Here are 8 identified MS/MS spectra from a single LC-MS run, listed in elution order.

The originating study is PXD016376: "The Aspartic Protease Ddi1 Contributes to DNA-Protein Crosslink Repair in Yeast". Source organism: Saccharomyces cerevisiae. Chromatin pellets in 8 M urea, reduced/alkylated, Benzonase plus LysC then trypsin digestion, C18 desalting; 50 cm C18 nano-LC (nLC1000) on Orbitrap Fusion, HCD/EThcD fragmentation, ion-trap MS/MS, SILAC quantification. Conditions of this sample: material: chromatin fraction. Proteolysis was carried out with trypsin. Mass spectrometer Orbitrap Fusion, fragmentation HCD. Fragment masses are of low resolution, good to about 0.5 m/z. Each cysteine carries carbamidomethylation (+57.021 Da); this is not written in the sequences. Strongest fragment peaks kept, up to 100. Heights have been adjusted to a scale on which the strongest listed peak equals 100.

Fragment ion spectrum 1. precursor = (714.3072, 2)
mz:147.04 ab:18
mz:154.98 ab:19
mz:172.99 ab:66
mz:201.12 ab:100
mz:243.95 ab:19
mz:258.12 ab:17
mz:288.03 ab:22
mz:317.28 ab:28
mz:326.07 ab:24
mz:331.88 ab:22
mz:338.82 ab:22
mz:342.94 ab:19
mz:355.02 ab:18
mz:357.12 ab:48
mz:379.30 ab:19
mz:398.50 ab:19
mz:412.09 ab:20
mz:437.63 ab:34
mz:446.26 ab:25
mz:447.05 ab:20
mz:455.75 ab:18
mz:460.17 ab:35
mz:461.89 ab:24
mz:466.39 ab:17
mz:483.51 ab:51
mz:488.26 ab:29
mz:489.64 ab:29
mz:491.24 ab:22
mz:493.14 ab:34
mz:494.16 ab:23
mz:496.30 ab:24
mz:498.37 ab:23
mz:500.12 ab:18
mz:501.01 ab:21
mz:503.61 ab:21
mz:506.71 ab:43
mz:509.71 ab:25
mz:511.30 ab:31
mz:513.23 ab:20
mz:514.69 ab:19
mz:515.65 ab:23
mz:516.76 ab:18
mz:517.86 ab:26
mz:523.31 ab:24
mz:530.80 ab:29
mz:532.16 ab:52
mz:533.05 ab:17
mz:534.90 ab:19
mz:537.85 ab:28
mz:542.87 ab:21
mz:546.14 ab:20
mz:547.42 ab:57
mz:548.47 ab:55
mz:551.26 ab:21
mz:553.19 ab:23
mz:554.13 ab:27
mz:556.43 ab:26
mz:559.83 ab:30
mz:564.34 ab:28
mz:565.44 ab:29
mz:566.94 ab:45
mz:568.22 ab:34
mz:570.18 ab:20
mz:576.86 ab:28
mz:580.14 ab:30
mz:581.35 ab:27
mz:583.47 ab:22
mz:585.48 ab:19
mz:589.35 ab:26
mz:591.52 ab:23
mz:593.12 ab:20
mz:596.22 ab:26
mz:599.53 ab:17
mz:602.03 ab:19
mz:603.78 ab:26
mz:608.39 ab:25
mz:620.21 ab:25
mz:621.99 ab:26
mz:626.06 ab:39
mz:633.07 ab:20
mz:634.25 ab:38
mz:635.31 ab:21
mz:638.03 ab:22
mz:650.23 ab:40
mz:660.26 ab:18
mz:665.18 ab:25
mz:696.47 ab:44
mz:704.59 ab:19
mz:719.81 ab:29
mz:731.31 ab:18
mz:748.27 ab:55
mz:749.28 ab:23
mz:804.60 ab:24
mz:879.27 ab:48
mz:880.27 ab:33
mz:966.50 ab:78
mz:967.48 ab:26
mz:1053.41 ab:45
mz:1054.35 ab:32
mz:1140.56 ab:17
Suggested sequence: AESSSSMNSTEAAR (prob. 99%)
Peak annotations: y(3) +AAR = 317.28, y(4) +E = 446.26, y(5) +T = 547.42, y(6) +S = 634.25, y(7) +N = 748.27, y(8) +M = 879.27, y(9) +S = 966.50, y(10) +S = 1053.41, y(11) +S = 1140.56, b(2) +AE = 201.12, b(3) +S = 288.03, b(4)-H2O = 357.12, a(2) = 172.99, y(6) isotope = 635.31, y(7) isotope = 749.28, y(8) isotope = 880.27, y(9) isotope = 967.48, y(10) isotope = 1054.35

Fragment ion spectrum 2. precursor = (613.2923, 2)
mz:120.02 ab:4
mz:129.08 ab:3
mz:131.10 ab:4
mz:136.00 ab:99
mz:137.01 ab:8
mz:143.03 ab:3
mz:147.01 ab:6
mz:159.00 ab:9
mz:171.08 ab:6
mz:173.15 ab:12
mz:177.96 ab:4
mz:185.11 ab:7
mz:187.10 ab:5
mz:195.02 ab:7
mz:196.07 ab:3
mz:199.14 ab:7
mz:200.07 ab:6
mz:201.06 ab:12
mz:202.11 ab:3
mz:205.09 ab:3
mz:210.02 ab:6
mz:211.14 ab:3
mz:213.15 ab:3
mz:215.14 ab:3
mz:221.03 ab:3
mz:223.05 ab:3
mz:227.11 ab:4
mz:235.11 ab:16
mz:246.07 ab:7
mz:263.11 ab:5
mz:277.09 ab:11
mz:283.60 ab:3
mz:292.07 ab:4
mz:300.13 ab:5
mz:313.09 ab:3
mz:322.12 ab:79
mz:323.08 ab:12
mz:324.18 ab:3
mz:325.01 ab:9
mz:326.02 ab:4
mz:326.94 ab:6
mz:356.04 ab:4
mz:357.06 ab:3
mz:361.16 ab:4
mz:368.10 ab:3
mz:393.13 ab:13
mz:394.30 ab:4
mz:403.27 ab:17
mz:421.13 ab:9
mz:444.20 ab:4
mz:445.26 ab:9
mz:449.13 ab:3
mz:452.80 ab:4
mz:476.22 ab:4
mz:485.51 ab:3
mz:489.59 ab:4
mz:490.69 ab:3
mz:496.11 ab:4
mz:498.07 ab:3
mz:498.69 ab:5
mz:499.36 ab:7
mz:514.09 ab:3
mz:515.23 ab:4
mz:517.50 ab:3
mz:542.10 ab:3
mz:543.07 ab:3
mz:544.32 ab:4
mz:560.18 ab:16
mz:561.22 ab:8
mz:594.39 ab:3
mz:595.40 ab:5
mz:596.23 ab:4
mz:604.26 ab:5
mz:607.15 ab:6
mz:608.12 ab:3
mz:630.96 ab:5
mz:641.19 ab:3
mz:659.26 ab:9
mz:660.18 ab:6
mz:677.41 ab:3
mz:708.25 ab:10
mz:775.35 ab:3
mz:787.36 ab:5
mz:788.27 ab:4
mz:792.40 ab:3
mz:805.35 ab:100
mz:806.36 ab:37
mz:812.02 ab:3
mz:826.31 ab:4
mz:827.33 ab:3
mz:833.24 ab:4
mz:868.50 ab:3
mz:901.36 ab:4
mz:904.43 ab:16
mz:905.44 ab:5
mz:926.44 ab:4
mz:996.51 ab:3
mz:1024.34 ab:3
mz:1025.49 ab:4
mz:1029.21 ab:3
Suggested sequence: TGYVPTMDDVK (prob. 99%)
Peak annotations: y(1) +K = 147.01, y(2) +V = 246.07, y(3) +D = 361.16, y(4) +D = 476.22, y(5) +M = 607.15, y(6) +T = 708.25, y(7) +P = 805.35, y(8) +V = 904.43, b(2) +TG = 159.00, b(3) +Y = 322.12, b(4) +V = 421.13, y(1)-H2O = 129.08, y(7)-H2O = 787.36, a(2) = 131.10, a(4) = 393.13, y(7)++ or b(4)-H2O = 403.27, imm Y = 136.00, y(5) isotope = 608.12, y(7) isotope = 806.36, y(8) isotope = 905.44

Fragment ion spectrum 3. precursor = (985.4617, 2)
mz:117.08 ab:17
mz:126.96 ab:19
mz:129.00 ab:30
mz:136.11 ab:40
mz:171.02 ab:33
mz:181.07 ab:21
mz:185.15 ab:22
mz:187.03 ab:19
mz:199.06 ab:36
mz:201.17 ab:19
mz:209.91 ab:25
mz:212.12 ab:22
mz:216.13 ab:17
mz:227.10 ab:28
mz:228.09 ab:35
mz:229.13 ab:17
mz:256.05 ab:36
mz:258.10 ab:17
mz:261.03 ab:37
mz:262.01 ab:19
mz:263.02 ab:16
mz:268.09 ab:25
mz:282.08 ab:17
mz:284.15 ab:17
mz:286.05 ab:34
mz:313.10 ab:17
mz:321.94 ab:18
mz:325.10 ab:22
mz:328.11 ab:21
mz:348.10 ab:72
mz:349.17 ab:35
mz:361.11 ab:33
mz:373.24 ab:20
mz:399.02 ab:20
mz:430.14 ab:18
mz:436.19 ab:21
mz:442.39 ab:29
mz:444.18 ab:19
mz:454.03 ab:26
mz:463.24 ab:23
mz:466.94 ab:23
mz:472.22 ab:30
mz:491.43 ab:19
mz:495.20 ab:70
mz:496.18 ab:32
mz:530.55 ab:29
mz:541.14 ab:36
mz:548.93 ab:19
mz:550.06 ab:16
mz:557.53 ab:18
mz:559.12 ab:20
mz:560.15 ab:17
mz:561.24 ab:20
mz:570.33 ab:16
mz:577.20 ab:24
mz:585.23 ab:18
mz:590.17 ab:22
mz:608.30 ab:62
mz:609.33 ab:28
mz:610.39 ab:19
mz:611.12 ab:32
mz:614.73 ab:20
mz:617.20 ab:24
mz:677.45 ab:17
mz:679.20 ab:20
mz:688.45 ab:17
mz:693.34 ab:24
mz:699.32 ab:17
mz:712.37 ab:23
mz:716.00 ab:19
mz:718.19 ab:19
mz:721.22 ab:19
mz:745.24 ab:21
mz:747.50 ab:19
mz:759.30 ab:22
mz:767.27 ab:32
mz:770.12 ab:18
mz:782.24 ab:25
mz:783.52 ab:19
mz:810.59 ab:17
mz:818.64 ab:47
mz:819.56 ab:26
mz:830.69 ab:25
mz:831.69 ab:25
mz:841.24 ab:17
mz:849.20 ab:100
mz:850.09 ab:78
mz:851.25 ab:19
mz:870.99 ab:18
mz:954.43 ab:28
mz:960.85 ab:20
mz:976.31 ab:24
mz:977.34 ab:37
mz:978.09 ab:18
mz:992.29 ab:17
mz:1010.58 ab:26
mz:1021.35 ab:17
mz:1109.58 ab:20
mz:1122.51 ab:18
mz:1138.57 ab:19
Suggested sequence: GSEPTSSVSQCEILFSNK (prob. 99%)
Peak annotations: y(2) +NK = 261.03, y(3) +S = 348.10, y(4) +F = 495.20, y(5) +L = 608.30, y(6) +I = 721.22, y(8) +CE = 1010.58, y(9) +Q = 1138.57, y(15)++ = 849.20, b(5) = 472.22, b(6) +S = 559.12, b(8) +SV = 745.24, y(1)-H2O = 129.00, b(2)-H2O = 126.96, b(3)-H2O = 256.05, b(6)-H2O = 541.14, a(2) = 117.08, a(5) = 444.18, prec-H2O++ = 976.31, y(5) isotope = 609.33

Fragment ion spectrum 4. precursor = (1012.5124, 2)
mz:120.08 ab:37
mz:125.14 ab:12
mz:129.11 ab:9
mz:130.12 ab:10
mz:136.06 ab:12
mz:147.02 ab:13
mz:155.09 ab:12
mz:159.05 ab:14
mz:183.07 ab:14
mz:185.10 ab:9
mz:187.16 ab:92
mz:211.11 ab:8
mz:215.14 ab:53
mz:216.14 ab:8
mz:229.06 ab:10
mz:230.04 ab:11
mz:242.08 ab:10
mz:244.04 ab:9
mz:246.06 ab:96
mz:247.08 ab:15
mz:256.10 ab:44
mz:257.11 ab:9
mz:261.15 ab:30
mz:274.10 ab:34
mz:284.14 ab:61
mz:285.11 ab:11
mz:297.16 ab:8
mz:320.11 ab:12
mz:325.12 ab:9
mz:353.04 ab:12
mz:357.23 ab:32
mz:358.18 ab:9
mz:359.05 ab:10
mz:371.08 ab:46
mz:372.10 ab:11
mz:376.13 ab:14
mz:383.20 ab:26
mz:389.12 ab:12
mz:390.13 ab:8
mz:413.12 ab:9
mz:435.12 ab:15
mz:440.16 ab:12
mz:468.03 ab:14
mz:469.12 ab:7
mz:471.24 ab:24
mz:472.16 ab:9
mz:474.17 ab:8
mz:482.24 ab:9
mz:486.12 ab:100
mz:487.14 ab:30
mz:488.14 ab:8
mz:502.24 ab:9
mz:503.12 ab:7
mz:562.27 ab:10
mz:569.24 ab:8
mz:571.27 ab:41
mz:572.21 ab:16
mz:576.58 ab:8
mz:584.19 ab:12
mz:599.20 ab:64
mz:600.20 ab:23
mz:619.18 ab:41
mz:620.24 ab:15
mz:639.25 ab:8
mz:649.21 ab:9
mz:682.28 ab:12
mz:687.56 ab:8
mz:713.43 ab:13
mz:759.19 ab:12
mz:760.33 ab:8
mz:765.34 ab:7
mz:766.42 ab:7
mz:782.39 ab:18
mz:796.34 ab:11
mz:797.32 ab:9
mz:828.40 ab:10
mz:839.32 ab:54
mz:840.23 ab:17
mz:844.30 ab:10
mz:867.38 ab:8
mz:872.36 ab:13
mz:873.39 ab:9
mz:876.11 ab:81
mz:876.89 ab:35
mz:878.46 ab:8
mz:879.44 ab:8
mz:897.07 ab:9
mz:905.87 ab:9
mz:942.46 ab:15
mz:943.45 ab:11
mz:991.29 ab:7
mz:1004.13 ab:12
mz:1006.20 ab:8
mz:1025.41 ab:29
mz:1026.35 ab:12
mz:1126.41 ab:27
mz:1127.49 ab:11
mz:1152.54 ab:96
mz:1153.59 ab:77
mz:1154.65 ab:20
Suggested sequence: CLPWSDIPINDEINPIK (prob. 99%)
Peak annotations: y(1) +K = 147.02, y(3) +PI = 357.23, y(4) +N = 471.24, y(5) +I = 584.19, y(6) +E = 713.43, y(7) +D = 828.40, y(8) +N = 942.46, y(10) +PI = 1152.54, y(15)++ = 876.11, b(2) +CL = 274.10, b(3) +P = 371.08, b(6) +WSD = 759.19, b(7) +I = 872.36, b(2)-H2O = 256.10, b(3)-H2O = 353.04, a(2) = 246.06, a(7) = 844.30, imm W = 159.05, y(3) isotope = 358.18, b(3) isotope = 372.10, y(4) isotope = 472.16, b(7) isotope = 873.39, y(8) isotope = 943.45, y(10) isotope = 1153.59

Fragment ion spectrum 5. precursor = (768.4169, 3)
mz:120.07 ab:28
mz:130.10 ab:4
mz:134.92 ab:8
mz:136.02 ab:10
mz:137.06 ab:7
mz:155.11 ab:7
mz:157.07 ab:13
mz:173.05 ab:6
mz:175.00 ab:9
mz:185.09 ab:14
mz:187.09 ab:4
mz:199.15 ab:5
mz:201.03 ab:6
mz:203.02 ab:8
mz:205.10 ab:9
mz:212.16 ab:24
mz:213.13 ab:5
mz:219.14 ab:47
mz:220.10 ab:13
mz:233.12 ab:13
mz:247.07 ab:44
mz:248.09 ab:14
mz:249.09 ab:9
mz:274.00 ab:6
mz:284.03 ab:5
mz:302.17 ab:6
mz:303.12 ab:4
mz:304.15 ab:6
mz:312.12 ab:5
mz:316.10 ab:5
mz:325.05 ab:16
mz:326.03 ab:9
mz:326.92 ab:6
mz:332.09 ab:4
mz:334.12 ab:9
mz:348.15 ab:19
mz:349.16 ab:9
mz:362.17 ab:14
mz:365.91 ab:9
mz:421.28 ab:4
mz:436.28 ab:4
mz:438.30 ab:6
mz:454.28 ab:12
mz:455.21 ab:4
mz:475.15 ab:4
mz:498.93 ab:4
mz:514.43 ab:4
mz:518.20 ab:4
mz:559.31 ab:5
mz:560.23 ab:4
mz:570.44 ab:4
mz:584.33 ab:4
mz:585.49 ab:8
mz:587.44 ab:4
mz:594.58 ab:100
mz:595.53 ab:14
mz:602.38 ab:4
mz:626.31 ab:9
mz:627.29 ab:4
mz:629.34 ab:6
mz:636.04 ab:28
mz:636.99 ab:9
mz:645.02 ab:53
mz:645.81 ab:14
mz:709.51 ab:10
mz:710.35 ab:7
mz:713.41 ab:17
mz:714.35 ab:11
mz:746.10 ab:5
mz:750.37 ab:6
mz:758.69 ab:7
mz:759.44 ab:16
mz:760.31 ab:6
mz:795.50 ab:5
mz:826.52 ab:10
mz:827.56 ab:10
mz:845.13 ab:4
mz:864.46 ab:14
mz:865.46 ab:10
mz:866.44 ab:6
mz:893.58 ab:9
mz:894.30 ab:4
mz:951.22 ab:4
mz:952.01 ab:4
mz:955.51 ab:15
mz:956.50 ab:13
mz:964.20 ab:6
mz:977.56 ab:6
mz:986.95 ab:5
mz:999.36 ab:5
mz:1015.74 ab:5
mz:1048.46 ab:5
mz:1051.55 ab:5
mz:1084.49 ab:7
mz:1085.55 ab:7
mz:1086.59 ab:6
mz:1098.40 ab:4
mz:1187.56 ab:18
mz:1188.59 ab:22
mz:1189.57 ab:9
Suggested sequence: IAFADPVVMAFDIETTKPPLK (prob. 90%)
Peak annotations: y(4) = 454.28, y(11)++ = 645.02, y(13)++ +MA = 746.10, y(15)++ +VV = 845.13, y(16)++ +P = 893.58, y(17)++ +D = 951.22, b(2) +IA = 185.09, b(3) +F = 332.09, b(5) +AD = 518.20, y(1)-NH3 = 130.10, y(4)-H2O = 436.28, y(11)-H2O++ = 636.04, a(2) = 157.07, a(3) = 304.15, imm F = 120.07, y(4) isotope = 455.21

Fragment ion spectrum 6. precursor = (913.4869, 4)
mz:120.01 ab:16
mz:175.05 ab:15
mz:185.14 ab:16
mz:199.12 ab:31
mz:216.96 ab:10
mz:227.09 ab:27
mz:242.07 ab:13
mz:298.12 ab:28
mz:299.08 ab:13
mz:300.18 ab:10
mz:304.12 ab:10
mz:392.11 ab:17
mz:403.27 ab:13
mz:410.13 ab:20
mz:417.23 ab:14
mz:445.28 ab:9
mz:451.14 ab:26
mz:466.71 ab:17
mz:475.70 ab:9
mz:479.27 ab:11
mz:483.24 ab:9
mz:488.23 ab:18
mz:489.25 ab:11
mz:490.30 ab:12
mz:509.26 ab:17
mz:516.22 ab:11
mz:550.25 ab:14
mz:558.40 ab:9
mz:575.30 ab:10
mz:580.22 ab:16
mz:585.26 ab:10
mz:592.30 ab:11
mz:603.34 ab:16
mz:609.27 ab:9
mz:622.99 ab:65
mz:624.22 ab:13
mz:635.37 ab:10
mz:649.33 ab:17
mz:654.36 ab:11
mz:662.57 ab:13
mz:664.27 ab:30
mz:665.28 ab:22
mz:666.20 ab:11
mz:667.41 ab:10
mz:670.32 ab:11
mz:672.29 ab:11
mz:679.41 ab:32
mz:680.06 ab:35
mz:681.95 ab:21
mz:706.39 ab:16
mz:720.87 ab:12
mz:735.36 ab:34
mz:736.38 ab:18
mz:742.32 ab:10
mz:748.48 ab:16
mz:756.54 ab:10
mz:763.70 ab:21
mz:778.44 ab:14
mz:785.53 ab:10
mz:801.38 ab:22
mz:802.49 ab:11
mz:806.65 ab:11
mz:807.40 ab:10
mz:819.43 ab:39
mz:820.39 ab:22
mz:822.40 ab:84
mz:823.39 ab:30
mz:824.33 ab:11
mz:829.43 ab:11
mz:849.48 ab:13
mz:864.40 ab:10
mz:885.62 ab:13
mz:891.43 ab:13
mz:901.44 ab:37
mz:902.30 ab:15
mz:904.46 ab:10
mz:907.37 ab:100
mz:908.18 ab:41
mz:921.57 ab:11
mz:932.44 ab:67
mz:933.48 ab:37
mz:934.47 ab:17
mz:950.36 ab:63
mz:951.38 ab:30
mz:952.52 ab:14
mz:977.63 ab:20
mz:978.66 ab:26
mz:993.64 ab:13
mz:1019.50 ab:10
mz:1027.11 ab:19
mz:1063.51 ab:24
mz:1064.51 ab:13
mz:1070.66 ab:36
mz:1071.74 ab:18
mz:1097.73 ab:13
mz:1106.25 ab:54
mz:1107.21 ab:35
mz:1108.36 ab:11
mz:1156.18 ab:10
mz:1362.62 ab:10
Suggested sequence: LLAFASSELPPSQVASVIVEHIPAMLQSANVFER (prob. 99%)
Peak annotations: y(1) +R = 175.05, y(2) +E = 304.12, y(3) +F = 451.14, y(4) +V = 550.25, y(5) +N = 664.27, y(6) +A = 735.36, y(7) +S = 822.40, y(8) +Q = 950.36, y(8)++ = 475.70, y(9) +L = 1063.51, y(12) +PAM = 1362.62, y(12)++ = 681.95, y(17)++ = 977.63, y(18)++ +V = 1027.11, y(19)++ +S = 1070.66, y(20)++ +A = 1106.25, y(25)+++ = 907.37, b(2) +LL = 227.09, b(3) +A = 298.12, b(4) +F = 445.28, b(5) +A = 516.22, b(6) +S = 603.34, b(8) +SE = 819.43, b(9) +L = 932.44, b(17)++ = 849.48, b(6)-H2O = 585.26, b(7)-H2O = 672.29, b(8)-H2O = 801.38, a(2) = 199.12, a(4) = 417.23, a(5) = 488.23, a(6) = 575.30, a(9) = 904.46, imm F = 120.01, y(6) isotope = 736.38, b(8)-H2O isotope = 802.49, b(8) isotope = 820.39, y(7) isotope = 823.39, b(9) isotope = 933.48, y(8) isotope = 951.38, y(9) isotope = 1064.51

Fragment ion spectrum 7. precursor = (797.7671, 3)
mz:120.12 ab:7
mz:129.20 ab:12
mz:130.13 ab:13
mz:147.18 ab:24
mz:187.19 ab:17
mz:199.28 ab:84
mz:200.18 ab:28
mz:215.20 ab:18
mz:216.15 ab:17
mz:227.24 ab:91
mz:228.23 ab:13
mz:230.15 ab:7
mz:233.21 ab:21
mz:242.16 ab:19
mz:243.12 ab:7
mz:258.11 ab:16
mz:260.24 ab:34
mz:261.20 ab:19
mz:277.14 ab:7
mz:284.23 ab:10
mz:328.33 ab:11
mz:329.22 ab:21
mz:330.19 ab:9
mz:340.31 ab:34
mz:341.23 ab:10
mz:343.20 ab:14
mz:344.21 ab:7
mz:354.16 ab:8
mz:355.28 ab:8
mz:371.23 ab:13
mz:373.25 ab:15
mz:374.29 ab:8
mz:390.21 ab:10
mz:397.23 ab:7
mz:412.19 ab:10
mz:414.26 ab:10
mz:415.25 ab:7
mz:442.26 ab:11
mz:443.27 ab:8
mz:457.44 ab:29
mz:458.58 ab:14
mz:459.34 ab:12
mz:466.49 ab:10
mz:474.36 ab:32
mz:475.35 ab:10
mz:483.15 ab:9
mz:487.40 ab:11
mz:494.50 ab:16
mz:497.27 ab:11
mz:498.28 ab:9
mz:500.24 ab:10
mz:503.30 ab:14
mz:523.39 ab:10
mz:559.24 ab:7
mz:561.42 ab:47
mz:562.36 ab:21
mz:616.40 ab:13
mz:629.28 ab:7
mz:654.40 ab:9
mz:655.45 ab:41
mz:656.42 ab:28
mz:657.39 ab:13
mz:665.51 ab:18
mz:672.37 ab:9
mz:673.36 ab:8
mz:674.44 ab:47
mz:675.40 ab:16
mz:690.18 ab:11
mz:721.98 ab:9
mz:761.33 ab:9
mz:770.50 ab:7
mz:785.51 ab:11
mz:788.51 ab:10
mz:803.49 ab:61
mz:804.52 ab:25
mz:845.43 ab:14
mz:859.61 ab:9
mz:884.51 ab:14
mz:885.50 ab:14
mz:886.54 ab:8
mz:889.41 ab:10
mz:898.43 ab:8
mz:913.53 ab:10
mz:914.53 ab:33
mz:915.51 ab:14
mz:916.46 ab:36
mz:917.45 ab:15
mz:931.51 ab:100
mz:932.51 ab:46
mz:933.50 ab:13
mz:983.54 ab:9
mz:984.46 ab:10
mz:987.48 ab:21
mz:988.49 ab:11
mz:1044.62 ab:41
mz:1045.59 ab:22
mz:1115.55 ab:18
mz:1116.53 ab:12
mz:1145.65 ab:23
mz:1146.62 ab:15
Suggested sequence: LILFEGDGAAQMTIQELSTILK (prob. 99%)
Peak annotations: y(1) +K = 147.18, y(2) +L = 260.24, y(3) +I = 373.25, y(3)++ = 187.19, y(4) +T = 474.36, y(5) +S = 561.42, y(6) +L = 674.44, y(7) +E = 803.49, y(8) +Q = 931.51, y(9) +I = 1044.62, y(10) +T = 1145.65, b(2) +LI = 227.24, b(3) +L = 340.31, b(4) +F = 487.40, b(5) +E = 616.40, b(7) +GD = 788.51, b(8) +G = 845.43, b(9) +A = 916.46, b(10) +A = 987.48, b(11) +Q = 1115.55, b(16)++ = 859.61, y(1)-NH3 = 130.13, y(2)-H2O = 242.16, y(3)-H2O = 355.28, y(7)-H2O = 785.51, y(8)-H2O = 913.53, y(8)-NH3 = 914.53, b(6)-H2O = 655.45, b(7)-H2O = 770.50, b(9)-H2O = 898.43, b(13)-H2O++ = 665.51, b(14)-H2O++ = 721.98, a(2) = 199.28, imm F = 120.12, y(4) isotope = 475.35, y(5) isotope = 562.36, y(6) isotope = 675.40, y(7) isotope = 804.52, y(8)-NH3 isotope = 915.51, b(9) isotope = 917.45, y(8) isotope = 932.51, b(10) isotope = 988.49, y(9) isotope = 1045.59, b(11) isotope = 1116.53, y(10) isotope = 1146.62

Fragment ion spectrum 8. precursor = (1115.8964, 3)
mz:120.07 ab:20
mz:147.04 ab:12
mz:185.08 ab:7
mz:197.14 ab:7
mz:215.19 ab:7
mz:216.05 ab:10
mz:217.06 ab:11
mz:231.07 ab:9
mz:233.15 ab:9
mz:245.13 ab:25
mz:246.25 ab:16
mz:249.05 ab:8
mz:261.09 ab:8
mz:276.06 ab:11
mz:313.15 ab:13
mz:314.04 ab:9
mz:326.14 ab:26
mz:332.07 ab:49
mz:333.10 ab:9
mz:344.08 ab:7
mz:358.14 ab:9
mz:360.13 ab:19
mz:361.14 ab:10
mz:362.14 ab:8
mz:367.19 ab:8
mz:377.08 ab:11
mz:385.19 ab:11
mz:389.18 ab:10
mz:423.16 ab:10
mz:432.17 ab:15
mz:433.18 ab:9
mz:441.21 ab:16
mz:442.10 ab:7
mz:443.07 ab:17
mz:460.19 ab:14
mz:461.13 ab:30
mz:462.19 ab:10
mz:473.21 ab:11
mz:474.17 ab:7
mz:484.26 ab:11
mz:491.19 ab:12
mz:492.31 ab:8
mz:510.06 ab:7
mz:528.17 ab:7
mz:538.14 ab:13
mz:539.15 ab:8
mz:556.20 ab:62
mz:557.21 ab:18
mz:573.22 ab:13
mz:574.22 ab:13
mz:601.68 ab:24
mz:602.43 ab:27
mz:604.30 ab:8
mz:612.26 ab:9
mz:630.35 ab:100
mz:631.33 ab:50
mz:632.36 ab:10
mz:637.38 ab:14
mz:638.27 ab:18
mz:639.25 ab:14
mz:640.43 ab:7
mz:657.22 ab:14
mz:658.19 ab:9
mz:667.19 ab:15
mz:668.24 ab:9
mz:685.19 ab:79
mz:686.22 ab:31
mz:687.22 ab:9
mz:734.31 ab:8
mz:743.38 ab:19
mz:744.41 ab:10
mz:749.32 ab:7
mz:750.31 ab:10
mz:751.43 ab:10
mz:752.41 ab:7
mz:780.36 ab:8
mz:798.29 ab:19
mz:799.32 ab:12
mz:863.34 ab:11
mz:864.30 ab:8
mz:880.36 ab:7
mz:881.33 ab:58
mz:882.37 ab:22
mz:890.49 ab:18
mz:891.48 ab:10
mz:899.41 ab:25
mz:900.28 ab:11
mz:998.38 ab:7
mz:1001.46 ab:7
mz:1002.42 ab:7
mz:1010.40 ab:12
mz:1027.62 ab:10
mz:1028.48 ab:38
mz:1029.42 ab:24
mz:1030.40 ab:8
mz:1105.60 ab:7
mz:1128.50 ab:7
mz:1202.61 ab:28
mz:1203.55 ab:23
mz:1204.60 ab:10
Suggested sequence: (-17.03)-QITDDELTFLYNTFQIFAPSQFLPTWVK (prob. 99%)
Peak annotations: y(1) +K = 147.04, y(3) +WV = 432.17, y(5) +PT = 630.35, y(6) +L = 743.38, y(7) +F = 890.49, y(8)++ +Q = 510.06, y(9) +S = 1105.60, y(10) +P = 1202.61, b(3) +(-17.03)-QIT = 326.14, b(4) +D = 441.21, b(5) +D = 556.20, b(6) +E = 685.19, b(7) +L = 798.29, b(8) +T = 899.41, y(8)-NH3 = 1001.46, b(4)-H2O = 423.16, b(5)-H2O = 538.14, b(6)-H2O = 667.19, b(7)-H2O = 780.36, b(8)-H2O = 881.33, a(2) = 197.14, a(5) = 528.17, a(6) = 657.22, b(9)-H2O or b(17)-H2O++ = 1028.48, imm F = 120.07, b(5) isotope = 557.21, y(5) isotope = 631.33, b(6) isotope = 686.22, y(6) isotope = 744.41, b(7) isotope = 799.32, y(7) isotope = 891.48, b(8) isotope = 900.28, y(10) isotope = 1203.55